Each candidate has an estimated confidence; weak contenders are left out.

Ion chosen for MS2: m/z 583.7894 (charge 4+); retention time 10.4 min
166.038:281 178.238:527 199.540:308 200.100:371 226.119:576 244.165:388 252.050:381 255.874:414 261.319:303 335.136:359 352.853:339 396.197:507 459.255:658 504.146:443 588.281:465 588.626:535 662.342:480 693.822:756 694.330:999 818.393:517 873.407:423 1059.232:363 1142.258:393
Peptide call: [-17.0265]-QQRPPGGNKPQQHGDHQPGSAK (60%)
Neutral mass: 2331.128 Da
Fragment annotation: b3 (396.197), y5 (459.255), y13^2 (693.822), y13^2+i (694.330), b8 (818.393), b16^2 (873.407)

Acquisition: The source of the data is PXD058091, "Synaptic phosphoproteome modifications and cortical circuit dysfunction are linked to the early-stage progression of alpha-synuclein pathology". The sample derives from Mus musculus. Experimental condition: strain: C57; material: sensorimotor cortex homogenate; treatment: alpha-synuclein preformed fibrils; time: 3 months post-injection; extract: phosphopeptide enrichment (PolyMAC). Cleaved with trypsin. Measured on Orbitrap Fusion Lumos (HCD).